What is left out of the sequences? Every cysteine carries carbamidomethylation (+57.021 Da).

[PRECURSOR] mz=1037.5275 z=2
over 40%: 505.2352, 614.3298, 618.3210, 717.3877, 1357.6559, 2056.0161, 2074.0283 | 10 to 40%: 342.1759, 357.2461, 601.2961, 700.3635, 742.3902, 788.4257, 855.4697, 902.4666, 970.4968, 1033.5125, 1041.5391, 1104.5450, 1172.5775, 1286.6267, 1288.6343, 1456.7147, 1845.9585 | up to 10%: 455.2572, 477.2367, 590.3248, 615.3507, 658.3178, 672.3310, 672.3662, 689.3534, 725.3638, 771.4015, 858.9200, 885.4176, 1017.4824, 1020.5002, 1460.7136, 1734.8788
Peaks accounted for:
- 357.25: y3 +PLK
- 614.33: y5 +PC
- 742.39: y6 +Q
- 855.47: y7 +L
- 970.50: y8 +D
- 1041.54: y9 +A
- 1172.58: y10 +M
- 1286.63: y11 +N
- 1357.66: y12 +A
- 1456.71: y13 +V
- 1845.96: y16 +LYL
- 342.18: b3 +NNL
- 505.24: b4 +Y
- 618.32: b5 +L
- 717.39: b6 +V
- 788.43: b7 +A
- 902.47: b8 +N
- 1033.51: b9 +M
- 1104.55: b10 +A
- 1460.71: b13 +DLQ
- 725.36: y6-NH3
- 601.30: b5-NH3
- 700.36: b6-NH3
- 771.40: b7-NH3
- 590.32: a5
- 2074.03: p
Potential peptides:
1) NNLYLVANMADLQPCPLK (99%)
Modified residues: only the fixed ones | Molecular formula: C91H148N24O27S2 | Theoretical neutral mass: 2073.0387 Da | Intensity explained: 86% | From protein: Biotinidase (LOC116066871, A0A8C9ZR97)

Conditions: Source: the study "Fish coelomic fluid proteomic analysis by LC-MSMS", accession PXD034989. The protein sample was treated with trypsin for digestion. Mass spectrometer: timsTOF Pro.